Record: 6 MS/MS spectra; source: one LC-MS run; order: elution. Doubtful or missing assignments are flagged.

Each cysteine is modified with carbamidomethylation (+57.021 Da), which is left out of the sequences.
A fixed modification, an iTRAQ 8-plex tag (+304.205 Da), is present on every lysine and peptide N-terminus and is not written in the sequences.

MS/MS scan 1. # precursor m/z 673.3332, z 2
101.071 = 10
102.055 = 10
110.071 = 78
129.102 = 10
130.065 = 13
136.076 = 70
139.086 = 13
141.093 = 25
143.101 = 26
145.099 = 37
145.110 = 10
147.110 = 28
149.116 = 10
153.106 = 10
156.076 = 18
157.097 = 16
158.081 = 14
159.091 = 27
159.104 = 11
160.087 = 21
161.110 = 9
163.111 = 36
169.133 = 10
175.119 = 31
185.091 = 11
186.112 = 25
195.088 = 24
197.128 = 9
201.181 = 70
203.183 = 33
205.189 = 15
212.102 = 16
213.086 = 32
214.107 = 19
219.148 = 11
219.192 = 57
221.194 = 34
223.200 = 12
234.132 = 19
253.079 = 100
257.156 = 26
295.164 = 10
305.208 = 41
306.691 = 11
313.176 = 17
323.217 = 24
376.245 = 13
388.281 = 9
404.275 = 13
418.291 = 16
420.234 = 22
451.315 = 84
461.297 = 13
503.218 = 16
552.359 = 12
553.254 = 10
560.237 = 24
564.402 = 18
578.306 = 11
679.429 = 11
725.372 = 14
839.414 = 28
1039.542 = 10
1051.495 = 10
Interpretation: DGTFNPDYL (toss-up)
Precursor neutral mass: 1344.652 Da
Peak assignments:
101.071 = 10 [unknown]
102.055 = 10 [unknown]
110.071 = 78 [unknown]
129.102 = 10 [unknown]
130.065 = 13 [unknown]
136.076 = 70 [imm Y]
139.086 = 13 [unknown]
141.093 = 25 [unknown]
143.101 = 26 [unknown]
145.099 = 37 [unknown]
145.110 = 10 [unknown]
147.110 = 28 [unknown]
149.116 = 10 [unknown]
153.106 = 10 [unknown]
156.076 = 18 [unknown]
157.097 = 16 [unknown]
158.081 = 14 [unknown]
159.091 = 27 [unknown]
159.104 = 11 [unknown]
160.087 = 21 [unknown]
161.110 = 9 [unknown]
163.111 = 36 [unknown]
169.133 = 10 [unknown]
175.119 = 31 [unknown]
185.091 = 11 [unknown]
186.112 = 25 [unknown]
195.088 = 24 [unknown]
197.128 = 9 [unknown]
201.181 = 70 [unknown]
203.183 = 33 [unknown]
205.189 = 15 [unknown]
212.102 = 16 [unknown]
213.086 = 32 [unknown]
214.107 = 19 [unknown]
219.148 = 11 [unknown]
219.192 = 57 [unknown]
221.194 = 34 [unknown]
223.200 = 12 [unknown]
234.132 = 19 [unknown]
253.079 = 100 [unknown]
257.156 = 26 [unknown]
295.164 = 10 [y2]
305.208 = 41 [cleaved tag]
306.691 = 11 [unknown]
313.176 = 17 [unknown]
323.217 = 24 [unknown]
376.245 = 13 [unknown]
388.281 = 9 [unknown]
404.275 = 13 [unknown]
418.291 = 16 [unknown]
420.234 = 22 [b1]
451.315 = 84 [unknown]
461.297 = 13 [unknown]
503.218 = 16 [unknown]
552.359 = 12 [unknown]
553.254 = 10 [unknown]
560.237 = 24 [unknown]
564.402 = 18 [unknown]
578.306 = 11 [b3]
679.429 = 11 [unknown]
725.372 = 14 [b4]
839.414 = 28 [b5]
1039.542 = 10 [unknown]
1051.495 = 10 [b7]

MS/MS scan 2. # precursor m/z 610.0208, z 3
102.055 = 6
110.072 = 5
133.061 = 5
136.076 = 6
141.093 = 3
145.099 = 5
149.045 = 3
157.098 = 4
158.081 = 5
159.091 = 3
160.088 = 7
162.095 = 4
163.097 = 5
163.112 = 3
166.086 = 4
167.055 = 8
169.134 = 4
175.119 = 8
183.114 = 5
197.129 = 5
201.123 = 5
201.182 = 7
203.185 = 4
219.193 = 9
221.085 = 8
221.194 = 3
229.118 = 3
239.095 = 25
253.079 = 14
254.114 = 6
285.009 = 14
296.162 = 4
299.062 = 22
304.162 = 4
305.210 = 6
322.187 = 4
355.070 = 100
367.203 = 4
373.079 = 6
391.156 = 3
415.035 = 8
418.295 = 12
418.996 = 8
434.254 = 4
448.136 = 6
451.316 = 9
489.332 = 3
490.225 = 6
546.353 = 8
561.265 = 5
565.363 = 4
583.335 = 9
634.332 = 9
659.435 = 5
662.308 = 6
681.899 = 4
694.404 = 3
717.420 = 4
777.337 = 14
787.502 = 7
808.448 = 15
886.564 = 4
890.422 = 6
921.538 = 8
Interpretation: LAGLQVTQPVPSSIGG (likely)
Precursor neutral mass: 1827.041 Da
Peak assignments:
102.055 = 6 [unknown]
110.072 = 5 [unknown]
133.061 = 5 [y2]
136.076 = 6 [unknown]
141.093 = 3 [unknown]
145.099 = 5 [unknown]
149.045 = 3 [unknown]
157.098 = 4 [unknown]
158.081 = 5 [unknown]
159.091 = 3 [unknown]
160.088 = 7 [unknown]
162.095 = 4 [unknown]
163.097 = 5 [unknown]
163.112 = 3 [unknown]
166.086 = 4 [unknown]
167.055 = 8 [unknown]
169.134 = 4 [unknown]
175.119 = 8 [unknown]
183.114 = 5 [unknown]
197.129 = 5 [unknown]
201.123 = 5 [unknown]
201.182 = 7 [unknown]
203.185 = 4 [unknown]
219.193 = 9 [unknown]
221.085 = 8 [unknown]
221.194 = 3 [unknown]
229.118 = 3 [unknown]
239.095 = 25 [unknown]
253.079 = 14 [unknown]
254.114 = 6 [unknown]
285.009 = 14 [unknown]
296.162 = 4 [unknown]
299.062 = 22 [unknown]
304.162 = 4 [unknown]
305.210 = 6 [cleaved tag]
322.187 = 4 [unknown]
355.070 = 100 [unknown]
367.203 = 4 [unknown]
373.079 = 6 [unknown]
391.156 = 3 [unknown]
415.035 = 8 [unknown]
418.295 = 12 [b1]
418.996 = 8 [unknown]
434.254 = 4 [unknown]
448.136 = 6 [unknown]
451.316 = 9 [unknown]
489.332 = 3 [b2]
490.225 = 6 [unknown]
546.353 = 8 [b3]
561.265 = 5 [unknown]
565.363 = 4 [unknown]
583.335 = 9 [unknown]
634.332 = 9 [unknown]
659.435 = 5 [b4]
662.308 = 6 [unknown]
681.899 = 4 [unknown]
694.404 = 3 [unknown]
717.420 = 4 [unknown]
777.337 = 14 [unknown]
787.502 = 7 [b5]
808.448 = 15 [unknown]
886.564 = 4 [b6]
890.422 = 6 [unknown]
921.538 = 8 [unknown]

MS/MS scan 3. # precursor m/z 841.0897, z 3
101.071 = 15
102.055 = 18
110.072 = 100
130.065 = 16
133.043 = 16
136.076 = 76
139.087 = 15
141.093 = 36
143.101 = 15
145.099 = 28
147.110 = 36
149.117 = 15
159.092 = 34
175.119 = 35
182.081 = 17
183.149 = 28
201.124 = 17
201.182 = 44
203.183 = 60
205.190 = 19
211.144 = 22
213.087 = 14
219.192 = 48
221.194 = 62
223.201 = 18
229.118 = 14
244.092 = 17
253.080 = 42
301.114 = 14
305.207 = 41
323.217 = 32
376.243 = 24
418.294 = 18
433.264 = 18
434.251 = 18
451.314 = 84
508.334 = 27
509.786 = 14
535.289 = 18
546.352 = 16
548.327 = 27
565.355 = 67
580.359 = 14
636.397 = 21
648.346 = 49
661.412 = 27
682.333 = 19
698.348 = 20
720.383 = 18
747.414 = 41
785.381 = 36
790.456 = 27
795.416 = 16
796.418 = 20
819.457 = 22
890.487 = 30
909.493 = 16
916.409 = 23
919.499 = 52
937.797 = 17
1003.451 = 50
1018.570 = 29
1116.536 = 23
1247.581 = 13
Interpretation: SGVLEEVQDGALSM[+15.9949]SYSTATR (very likely)
Theoretical neutral mass: 2520.2321 Da
Precursor error: +6.0 ppm
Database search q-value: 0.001
Precursor neutral mass: 2520.247 Da
Stretches of unproven order: S1-V3, Q8-M14, S17-T20
Peak assignments:
101.071 = 15 [imm Q]
102.055 = 18 [imm E]
110.072 = 100 [unknown]
130.065 = 16 [unknown]
133.043 = 16 [unknown]
136.076 = 76 [imm Y]
139.087 = 15 [unknown]
141.093 = 36 [unknown]
143.101 = 15 [unknown]
145.099 = 28 [unknown]
147.110 = 36 [unknown]
149.117 = 15 [unknown]
159.092 = 34 [unknown]
175.119 = 35 [y1]
182.081 = 17 [unknown]
183.149 = 28 [unknown]
201.124 = 17 [unknown]
201.182 = 44 [unknown]
203.183 = 60 [unknown]
205.190 = 19 [unknown]
211.144 = 22 [unknown]
213.087 = 14 [unknown]
219.192 = 48 [unknown]
221.194 = 62 [unknown]
223.201 = 18 [unknown]
229.118 = 14 [unknown]
244.092 = 17 [unknown]
253.080 = 42 [unknown]
301.114 = 14 [unknown]
305.207 = 41 [unknown]
323.217 = 32 [unknown]
376.243 = 24 [unknown]
418.294 = 18 [unknown]
433.264 = 18 [unknown]
434.251 = 18 [unknown]
451.314 = 84 [unknown]
508.334 = 27 [unknown]
509.786 = 14 [unknown]
535.289 = 18 [y5]
546.352 = 16 [unknown]
548.327 = 27 [b3]
565.355 = 67 [unknown]
580.359 = 14 [unknown]
636.397 = 21 [unknown]
648.346 = 49 [unknown]
661.412 = 27 [b4]
682.333 = 19 [unknown]
698.348 = 20 [y6]
720.383 = 18 [unknown]
747.414 = 41 [unknown]
785.381 = 36 [y7]
790.456 = 27 [b5]
795.416 = 16 [unknown]
796.418 = 20 [unknown]
819.457 = 22 [unknown]
890.487 = 30 [unknown]
909.493 = 16 [unknown]
916.409 = 23 [unknown]
919.499 = 52 [b6]
937.797 = 17 [unknown]
1003.451 = 50 [unknown]
1018.570 = 29 [b7]
1116.536 = 23 [unknown]
1247.581 = 13 [unknown]

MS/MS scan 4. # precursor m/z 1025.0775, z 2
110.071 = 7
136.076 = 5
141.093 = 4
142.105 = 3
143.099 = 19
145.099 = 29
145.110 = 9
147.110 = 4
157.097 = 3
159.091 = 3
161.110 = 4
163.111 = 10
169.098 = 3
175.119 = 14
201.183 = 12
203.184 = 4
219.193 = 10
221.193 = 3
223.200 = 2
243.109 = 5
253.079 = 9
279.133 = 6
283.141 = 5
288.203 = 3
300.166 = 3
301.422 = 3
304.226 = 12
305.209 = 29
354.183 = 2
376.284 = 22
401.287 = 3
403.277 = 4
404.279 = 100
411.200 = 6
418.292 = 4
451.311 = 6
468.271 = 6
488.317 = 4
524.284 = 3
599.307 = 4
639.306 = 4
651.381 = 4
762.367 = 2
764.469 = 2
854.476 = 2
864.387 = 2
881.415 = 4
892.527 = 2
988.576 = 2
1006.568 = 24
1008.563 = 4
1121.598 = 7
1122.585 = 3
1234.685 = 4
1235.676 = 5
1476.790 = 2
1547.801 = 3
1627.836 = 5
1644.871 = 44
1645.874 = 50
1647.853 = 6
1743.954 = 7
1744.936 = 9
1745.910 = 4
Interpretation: VPANQIDNQIYSIIR with an M+1 precursor (near certain)
Theoretical neutral mass: 2047.1369 Da
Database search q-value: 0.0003
Organism: Penaeus vannamei
Precursor neutral mass: 2048.140 Da (M+1 peak)
Stretches of unproven order: N4-Q5
Peak assignments:
110.071 = 7 [unknown]
136.076 = 5 [imm Y]
141.093 = 4 [unknown]
142.105 = 3 [unknown]
143.099 = 19 [unknown]
145.099 = 29 [unknown]
145.110 = 9 [unknown]
147.110 = 4 [unknown]
157.097 = 3 [unknown]
159.091 = 3 [unknown]
161.110 = 4 [unknown]
163.111 = 10 [unknown]
169.098 = 3 [int PA]
175.119 = 14 [y1]
201.183 = 12 [unknown]
203.184 = 4 [unknown]
219.193 = 10 [unknown]
221.193 = 3 [unknown]
223.200 = 2 [unknown]
243.109 = 5 [int NQ]
253.079 = 9 [unknown]
279.133 = 6 [unknown]
283.141 = 5 [int PAN]
288.203 = 3 [y2]
300.166 = 3 [unknown]
301.422 = 3 [unknown]
304.226 = 12 [unknown]
305.209 = 29 [unknown]
354.183 = 2 [unknown]
376.284 = 22 [a1]
401.287 = 3 [y3]
403.277 = 4 [unknown]
404.279 = 100 [b1]
411.200 = 6 [int PANQ]
418.292 = 4 [unknown]
451.311 = 6 [unknown]
468.271 = 6 [unknown]
488.317 = 4 [y4]
524.284 = 3 [int PANQI]
599.307 = 4 [unknown]
639.306 = 4 [int PANQID]
651.381 = 4 [y5]
762.367 = 2 [unknown]
764.469 = 2 [y6]
854.476 = 2 [unknown]
864.387 = 2 [unknown]
881.415 = 4 [unknown]
892.527 = 2 [y7]
988.576 = 2 [y8-H2O]
1006.568 = 24 [y8]
1008.563 = 4 [unknown]
1121.598 = 7 [y9]
1122.585 = 3 [unknown]
1234.685 = 4 [y10]
1235.676 = 5 [unknown]
1476.790 = 2 [y12]
1547.801 = 3 [y13]
1627.836 = 5 [y14-NH3]
1644.871 = 44 [y14]
1645.874 = 50 [y14 isotope]
1647.853 = 6 [b12]
1743.954 = 7 [b13-NH3]
1744.936 = 9 [unknown]
1745.910 = 4 [unknown]

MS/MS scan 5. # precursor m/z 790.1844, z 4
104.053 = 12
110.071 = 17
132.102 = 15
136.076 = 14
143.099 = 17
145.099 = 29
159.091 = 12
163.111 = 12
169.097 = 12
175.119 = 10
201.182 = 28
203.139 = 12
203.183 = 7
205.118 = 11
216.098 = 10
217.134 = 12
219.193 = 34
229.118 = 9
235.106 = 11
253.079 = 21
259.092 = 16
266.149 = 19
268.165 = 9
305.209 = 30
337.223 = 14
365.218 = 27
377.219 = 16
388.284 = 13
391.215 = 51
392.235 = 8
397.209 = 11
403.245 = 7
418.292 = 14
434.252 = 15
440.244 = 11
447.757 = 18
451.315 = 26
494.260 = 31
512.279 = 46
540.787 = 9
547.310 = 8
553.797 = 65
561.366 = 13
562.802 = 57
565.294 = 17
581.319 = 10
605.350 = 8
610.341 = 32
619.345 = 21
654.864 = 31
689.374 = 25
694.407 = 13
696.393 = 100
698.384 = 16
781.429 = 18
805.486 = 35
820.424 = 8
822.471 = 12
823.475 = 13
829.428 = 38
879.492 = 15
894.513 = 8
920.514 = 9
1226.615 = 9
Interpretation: GAGGPHIETLASFDPFGAKPPAVEAL (very likely)
Theoretical neutral mass: 3156.7069 Da
Precursor error: +0.5 ppm
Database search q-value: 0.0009
Organism: Penaeus vannamei
Precursor neutral mass: 3156.708 Da
Stretches of unproven order: G1-G4, P5-H6, F13-D14, P15-K19, P20-E24
Peak assignments:
104.053 = 12 [unknown]
110.071 = 17 [imm H]
132.102 = 15 [y1]
136.076 = 14 [unknown]
143.099 = 17 [unknown]
145.099 = 29 [unknown]
159.091 = 12 [unknown]
163.111 = 12 [unknown]
169.097 = 12 [int PA]
175.119 = 10 [unknown]
201.182 = 28 [unknown]
203.139 = 12 [y2]
203.183 = 7 [unknown]
205.118 = 11 [unknown]
216.098 = 10 [unknown]
217.134 = 12 [unknown]
219.193 = 34 [unknown]
229.118 = 9 [int VE]
235.106 = 11 [int SF]
253.079 = 21 [unknown]
259.092 = 16 [unknown]
266.149 = 19 [int PPA]
268.165 = 9 [int PAV]
305.209 = 30 [unknown]
337.223 = 14 [unknown]
365.218 = 27 [int PPAV]
377.219 = 16 [unknown]
388.284 = 13 [unknown]
391.215 = 51 [b6 2+]
392.235 = 8 [unknown]
397.209 = 11 [int PAVE]
403.245 = 7 [unknown]
418.292 = 14 [unknown]
434.252 = 15 [unknown]
440.244 = 11 [unknown]
447.757 = 18 [b7 2+]
451.315 = 26 [unknown]
494.260 = 31 [int PPAVE]
512.279 = 46 [b8 2+]
540.787 = 9 [unknown]
547.310 = 8 [b4]
553.797 = 65 [b9-H2O 2+]
561.366 = 13 [int GAK]
562.802 = 57 [b9 2+]
565.294 = 17 [int PPAVEA]
581.319 = 10 [unknown]
605.350 = 8 [unknown]
610.341 = 32 [b10-H2O 2+]
619.345 = 21 [b10 2+]
654.864 = 31 [b11 2+]
689.374 = 25 [b12-H2O 2+]
694.407 = 13 [unknown]
696.393 = 100 [y7]
698.384 = 16 [b12 2+]
781.429 = 18 [b6]
805.486 = 35 [int PFGAK]
820.424 = 8 [b14-H2O 2+]
822.471 = 12 [unknown]
823.475 = 13 [unknown]
829.428 = 38 [b14 2+]
879.492 = 15 [unknown]
894.513 = 8 [b7]
920.514 = 9 [unknown]
1226.615 = 9 [unknown]

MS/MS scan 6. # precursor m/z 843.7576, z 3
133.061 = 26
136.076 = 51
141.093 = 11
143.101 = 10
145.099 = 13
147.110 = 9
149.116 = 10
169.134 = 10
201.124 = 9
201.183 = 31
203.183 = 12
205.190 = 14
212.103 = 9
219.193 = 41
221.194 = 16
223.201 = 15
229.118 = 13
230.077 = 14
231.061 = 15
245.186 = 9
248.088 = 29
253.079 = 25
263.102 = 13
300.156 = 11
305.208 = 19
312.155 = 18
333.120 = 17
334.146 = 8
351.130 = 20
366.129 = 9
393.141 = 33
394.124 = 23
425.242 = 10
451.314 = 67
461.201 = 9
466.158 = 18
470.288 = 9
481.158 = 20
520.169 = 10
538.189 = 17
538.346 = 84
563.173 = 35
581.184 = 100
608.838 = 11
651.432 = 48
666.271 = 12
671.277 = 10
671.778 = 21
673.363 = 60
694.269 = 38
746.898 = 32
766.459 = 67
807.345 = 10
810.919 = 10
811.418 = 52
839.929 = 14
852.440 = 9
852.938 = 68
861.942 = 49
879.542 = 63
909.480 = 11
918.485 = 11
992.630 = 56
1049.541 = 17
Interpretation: KSDNYEFETLFDALDN (near certain)
Theoretical neutral mass: 2528.2532 Da
Precursor error: -0.9 ppm
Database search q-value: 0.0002
Precursor neutral mass: 2528.251 Da
Stretches of unproven order: K1-D3, N4-Y5, F11-D12, A13-L14
Peak assignments:
133.061 = 26 [y1]
136.076 = 51 [imm Y]
141.093 = 11 [unknown]
143.101 = 10 [unknown]
145.099 = 13 [unknown]
147.110 = 9 [unknown]
149.116 = 10 [unknown]
169.134 = 10 [unknown]
201.124 = 9 [unknown]
201.183 = 31 [unknown]
203.183 = 12 [unknown]
205.190 = 14 [unknown]
212.103 = 9 [unknown]
219.193 = 41 [unknown]
221.194 = 16 [unknown]
223.201 = 15 [unknown]
229.118 = 13 [unknown]
230.077 = 14 [y2-H2O]
231.061 = 15 [y2-NH3]
245.186 = 9 [unknown]
248.088 = 29 [y2]
253.079 = 25 [unknown]
263.102 = 13 [unknown]
300.156 = 11 [int DAL]
305.208 = 19 [unknown]
312.155 = 18 [unknown]
333.120 = 17 [unknown]
334.146 = 8 [unknown]
351.130 = 20 [unknown]
366.129 = 9 [unknown]
393.141 = 33 [int DNY]
394.124 = 23 [unknown]
425.242 = 10 [unknown]
451.314 = 67 [unknown]
461.201 = 9 [unknown]
466.158 = 18 [unknown]
470.288 = 9 [b3 2+]
481.158 = 20 [unknown]
520.169 = 10 [unknown]
538.189 = 17 [unknown]
538.346 = 84 [unknown]
563.173 = 35 [unknown]
581.184 = 100 [unknown]
608.838 = 11 [b5 2+]
651.432 = 48 [unknown]
666.271 = 12 [unknown]
671.277 = 10 [unknown]
671.778 = 21 [unknown]
673.363 = 60 [b6 2+]
694.269 = 38 [unknown]
746.898 = 32 [b7 2+]
766.459 = 67 [unknown]
807.345 = 10 [unknown]
810.919 = 10 [unknown]
811.418 = 52 [b8 2+]
839.929 = 14 [unknown]
852.440 = 9 [unknown]
852.938 = 68 [b9-H2O 2+]
861.942 = 49 [b9 2+]
879.542 = 63 [unknown]
909.480 = 11 [b10-H2O 2+]
918.485 = 11 [b10 2+]
992.630 = 56 [unknown]
1049.541 = 17 [b12 2+]

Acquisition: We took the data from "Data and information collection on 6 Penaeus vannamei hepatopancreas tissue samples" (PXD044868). The biological source of the sample is Penaeus vannamei. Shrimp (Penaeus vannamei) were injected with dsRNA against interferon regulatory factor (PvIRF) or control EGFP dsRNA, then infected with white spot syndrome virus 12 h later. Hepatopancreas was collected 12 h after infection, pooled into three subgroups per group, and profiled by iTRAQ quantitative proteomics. Sample details: material: hepatopancreas; treatment: white spot syndrome virus infection; time: 12 h post infection. The peptides result from digestion with trypsin. The mass spectrometer was Q Exactive HF.